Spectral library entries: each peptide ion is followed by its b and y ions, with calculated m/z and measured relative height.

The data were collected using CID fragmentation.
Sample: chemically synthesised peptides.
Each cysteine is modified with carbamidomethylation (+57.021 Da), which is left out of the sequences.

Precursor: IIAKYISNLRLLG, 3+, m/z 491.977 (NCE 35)
189.123|17 [y2]
227.175|128 [b2]
286.200|3 [y5 2+]
295.189|1 [b5 2+]
298.213|5 [b3]
302.207|5 [y3]
343.221|11 [y6 2+]
351.731|6 [b6 2+]
386.737|22 [y7 2+]
395.247|20 [b7 2+]
426.307|3 [b4]
443.279|14 [y8 2+]
452.269|31 [b8 2+]
458.309|139 [y4]
508.811|8 [b9 2+]
524.811|3 [y9 2+]
571.393|33 [y5]
586.861|53 [b10 2+]
588.859|22 [y10 2+]
589.371|21 [b5]
624.377|1000 [y11 2+]
643.403|127 [b11 2+]
680.919|230 [y12 2+]
685.436|40 [y6]
699.945|117 [b12 2+]
702.455|17 [b6]
772.468|20 [y7]
789.487|12 [b7]
885.552|3 [y8]
903.530|13 [b8]
1048.615|7 [y9]
1172.715|1 [b10]

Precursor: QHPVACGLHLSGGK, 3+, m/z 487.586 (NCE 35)
147.113|5 [y1]
204.134|11 [y2]
231.140|3 [y5 2+]
261.156|6 [y3]
266.125|18 [b2]
267.145|3 [b5 2+]
299.669|18 [y6 2+]
347.160|5 [b6 2+]
348.188|17 [y4]
356.211|3 [y7 2+]
375.671|4 [b7 2+]
384.722|18 [y8 2+]
432.213|8 [b8 2+]
461.272|30 [y5]
462.246|5 [b4]
464.737|48 [y9 2+]
500.256|68 [y10 2+]
500.743|68 [b9 2+]
533.283|4 [b5]
549.790|12 [y11 2+]
557.285|8 [b10 2+]
598.316|1000 [y12 2+]
598.331|1000 [y6]
600.801|14 [b11 2+]
629.311|5 [b12 2+]
657.822|11 [b13 2+]
666.846|9 [y13 2+]
693.314|2 [b6]
711.415|1 [y7]
750.335|2 [b7]
768.436|8 [y8]
863.419|1 [b8]
928.467|3 [y9]
999.504|3 [y10]
1000.478|3 [b9]
1098.572|1 [y11]

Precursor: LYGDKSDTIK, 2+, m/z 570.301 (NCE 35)
260.197|29 [y2]
277.155|118 [b2]
289.153|1 [b5 2+]
334.176|23 [b3]
346.203|19 [y6 2+]
361.245|232 [y3]
403.716|7 [y7 2+]
432.227|422 [y8 2+]
440.706|6 [b8 2+]
449.203|76 [b4]
476.271|25 [y4]
497.248|6 [b9 2+]
513.759|719 [y9 2+]
563.304|141 [y5]
577.298|13 [b5]
664.330|13 [b6]
691.398|190 [y6]
779.357|320 [b7]
806.425|73 [y7]
863.447|1000 [y8]
880.405|94 [b8]
993.489|257 [b9]
1026.510|67 [y9]

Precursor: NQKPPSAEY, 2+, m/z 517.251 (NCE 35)
182.081|173 [y1]
243.109|472 [b2]
283.158|25 [b5 2+]
311.124|44 [y2]
362.193|10 [b7 2+]
371.204|86 [b3]
382.161|22 [y3]
426.714|630 [b8 2+]
460.230|120 [y8 2+]
468.257|8 [b4]
469.193|10 [y4]
565.309|28 [b5]
566.246|34 [y5]
652.341|31 [b6]
663.298|547 [y6]
723.378|143 [b7]
791.393|1000 [y7]
852.421|229 [b8]
919.452|9 [y8]

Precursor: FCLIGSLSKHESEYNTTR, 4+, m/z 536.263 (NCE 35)
175.119|26 [y1]
189.111|11 [y3 2+]
246.132|49 [y4 2+]
276.167|110 [y2]
308.106|543 [b2]
327.664|89 [y5 2+]
377.214|329 [y3]
379.504|13 [y9 3+]
392.185|12 [y6 2+]
421.190|187 [b3]
422.202|64 [y10 3+]
424.885|64 [b11 3+]
435.701|19 [y7 2+]
488.907|51 [y12 3+]
491.257|754 [y4]
496.910|345 [b13 3+]
551.264|297 [b14 3+]
568.752|231 [y9 2+]
591.296|119 [b5]
612.315|18 [y16 3+]
622.961|49 [b16 3+]
632.799|43 [y10 2+]
636.824|112 [b11 2+]
654.321|396 [y5]
656.644|38 [b17 3+]
665.658|1000 [y17 3+]
676.315|220 [y11 2+]
678.328|103 [b6]
680.340|104 [b12 2+]
732.857|119 [y12 2+]
744.861|350 [b13 2+]
776.374|54 [y13 2+]
783.363|101 [y6]
791.412|19 [b7]
804.884|664 [y14 2+]
826.393|124 [b14 2+]
861.426|116 [y15 2+]
870.395|66 [y7]
878.444|7 [b8]
883.414|54 [b15 2+]
984.462|1 [b17 2+]
997.984|1 [y17 2+]
999.438|14 [y8]
1006.539|5 [b9]
1136.497|15 [y9]

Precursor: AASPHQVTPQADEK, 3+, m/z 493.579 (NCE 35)
143.081|21 [b2]
147.113|4 [y1]
196.095|1 [y3 2+]
230.114|43 [b3]
276.155|179 [y2]
327.166|2 [b4]
344.169|750 [y6 2+]
346.180|24 [b7 2+]
391.182|13 [y3]
394.693|105 [y7 2+]
396.704|361 [b8 2+]
444.227|11 [y8 2+]
445.230|10 [b9 2+]
462.219|71 [y4]
464.225|45 [b5]
508.256|23 [y9 2+]
509.259|26 [b10 2+]
576.786|246 [y10 2+]
590.278|35 [y5]
592.284|11 [b6]
602.291|180 [b12 2+]
625.312|272 [y11 2+]
666.813|9 [b13 2+]
668.828|1000 [y12 2+]
687.331|931 [y6]
691.352|30 [b7]
704.347|131 [y13 2+]
788.378|81 [y7]
792.400|136 [b8]
887.447|14 [y8]
889.453|1 [b9]
1015.505|4 [y9]
1017.511|1 [b10]
1152.564|1 [y10]

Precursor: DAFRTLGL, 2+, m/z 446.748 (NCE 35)
132.102|46 [y1]
187.071|230 [b2]
189.123|428 [y2]
280.182|5 [y5 2+]
296.148|9 [b5 2+]
302.207|61 [y3]
334.140|181 [b3]
352.690|50 [b6 2+]
353.716|242 [y6 2+]
381.201|194 [b7 2+]
389.235|91 [y7 2+]
403.255|135 [y4]
490.241|136 [b4]
559.356|376 [y5]
591.289|87 [b5]
704.373|1000 [b6]
706.425|922 [y6]
761.394|316 [b7]
777.462|4 [y7]

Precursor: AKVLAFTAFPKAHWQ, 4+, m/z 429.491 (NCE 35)
147.076|29 [y1]
150.108|1 [b3 2+]
200.139|65 [b2]
206.650|23 [b4 2+]
223.787|1 [y5 3+]
242.168|108 [b5 2+]
256.138|9 [y6 3+]
271.130|19 [y4 2+]
299.208|35 [b3]
305.161|1 [y7 3+]
315.702|204 [b6 2+]
333.156|79 [y2]
335.177|9 [y5 2+]
362.522|226 [y9 3+]
366.226|101 [b7 2+]
383.703|21 [y6 2+]
392.238|7 [b11 3+]
435.224|9 [y11 3+]
457.238|98 [y7 2+]
461.603|19 [b13 3+]
470.215|9 [y3]
483.329|218 [b5]
492.756|323 [y8 2+]
505.942|47 [y13 3+]
523.629|198 [b14 3+]
523.805|198 [b10 2+]
541.252|18 [y4]
543.280|1000 [y9 2+]
548.640|67 [y14 3+]
616.814|369 [y10 2+]
623.371|42 [b12 2+]
630.397|61 [b6]
652.333|29 [y11 2+]
669.347|10 [y5]
691.901|7 [b13 2+]
731.445|1 [b7]
766.399|17 [y6]
822.456|1 [y14 2+]
913.468|8 [y7]
949.551|1 [b9]
984.505|3 [y8]

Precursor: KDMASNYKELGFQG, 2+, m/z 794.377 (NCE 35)
244.129|55 [b2]
351.166|65 [y3]
375.170|58 [b3]
389.708|8 [y7 2+]
408.188|48 [y4]
446.207|162 [b4]
471.240|6 [y8 2+]
521.272|125 [y5]
528.261|22 [y9 2+]
533.239|80 [b5]
534.245|35 [b9 2+]
571.777|20 [y10 2+]
590.787|46 [b10 2+]
607.296|19 [y11 2+]
619.298|26 [b11 2+]
647.282|121 [b6]
650.314|69 [y6]
672.816|21 [y12 2+]
692.832|228 [b12 2+]
730.330|78 [y13 2+]
756.861|1000 [b13 2+]
778.409|306 [y7]
810.345|226 [b7]
938.440|312 [b8]
941.473|197 [y8]
1055.516|135 [y9]
1067.483|239 [b9]
1142.548|317 [y10]
1180.567|553 [b10]
1213.585|153 [y11]
1237.588|196 [b11]
1344.625|217 [y12]
1384.657|427 [b12]
1459.652|219 [y13]

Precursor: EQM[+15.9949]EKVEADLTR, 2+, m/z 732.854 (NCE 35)
258.108|234 [b2]
276.167|90 [y2]
381.179|35 [b6 2+]
389.251|1000 [y3]
402.217|88 [y7 2+]
405.144|49 [b3]
466.264|11 [y8 2+]
481.218|41 [b8 2+]
504.278|72 [y4]
534.186|18 [b4]
575.315|183 [y5]
604.303|213 [y10 2+]
662.281|43 [b5]
668.332|692 [y11 2+]
704.357|184 [y6]
761.350|66 [b6]
803.426|111 [y7]
890.392|19 [b7]
931.521|49 [y8]
961.430|23 [b8]
1060.563|27 [y9]
1076.456|52 [b9]
1189.541|58 [b10]
1207.599|15 [y10]
1290.588|20 [b11]
1335.657|26 [y11]

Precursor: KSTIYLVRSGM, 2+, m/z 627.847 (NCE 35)
207.080|3 [y2]
216.134|37 [b2]
275.144|2 [y5 2+]
294.112|13 [y3]
297.168|3 [b5 2+]
317.182|15 [b3]
403.245|9 [b7 2+]
413.218|26 [y7 2+]
430.266|78 [b4]
450.213|264 [y4]
469.760|20 [y8 2+]
481.295|105 [b8 2+]
520.284|12 [y9 2+]
524.811|24 [b9 2+]
549.281|342 [y5]
553.322|50 [b10 2+]
563.800|8 [y10 2+]
593.329|56 [b5]
662.365|416 [y6]
706.413|105 [b6]
805.482|117 [b7]
825.429|1000 [y7]
938.513|265 [y8]
961.583|39 [b8]
1039.560|358 [y9]
1048.615|3 [b9]
1105.636|10 [b10]
1126.593|686 [y10]

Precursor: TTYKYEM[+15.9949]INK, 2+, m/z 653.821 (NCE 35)
203.103|39 [b2]
261.156|161 [y2]
366.166|37 [b3]
374.240|83 [y3]
407.194|1 [y6 2+]
467.205|15 [b7 2+]
471.242|127 [y7 2+]
494.261|70 [b4]
521.275|385 [y4]
523.747|8 [b8 2+]
552.773|943 [y8 2+]
580.768|16 [b9 2+]
603.297|158 [y9 2+]
657.324|20 [b5]
786.367|172 [b6]
813.381|1000 [y6]
933.402|86 [b7]
941.476|332 [y7]
1046.486|166 [b8]
1104.539|217 [y8]
1160.529|128 [b9]
1205.587|4 [y9]

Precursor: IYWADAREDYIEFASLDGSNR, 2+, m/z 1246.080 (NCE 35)
376.194|2 [y3]
433.215|355 [y4]
463.234|4 [b3]
534.271|11 [b4]
548.242|18 [y5]
548.257|18 [y10 2+]
604.799|2 [y11 2+]
642.288|1 [b10 2+]
649.298|5 [b5]
661.326|9 [y6]
686.331|2 [y12 2+]
720.335|6 [b6]
743.844|2 [y13 2+]
748.358|37 [y7]
763.352|4 [b12 2+]
808.365|2 [y14 2+]
819.396|39 [y8]
836.886|2 [b13 2+]
872.404|2 [b14 2+]
876.436|25 [b7]
921.935|1000 [y16 2+]
966.464|157 [y9]
972.462|2 [b16 2+]
979.448|32 [y17 2+]
1005.479|37 [b8]
1014.966|7 [y18 2+]
1029.976|5 [b17 2+]
1058.487|7 [b18 2+]
1095.506|67 [y10]
1120.506|517 [b9]
1208.591|39 [y11]
1283.569|24 [b10]
1371.654|415 [y12]
1396.653|32 [b11]
1486.681|49 [y13]
1525.696|104 [b12]
1615.724|39 [y14]
1672.764|23 [b13]
1743.801|27 [b14]
1830.833|7 [b15]
1842.862|5 [y16]
1943.917|9 [b16]
1957.889|1 [y17]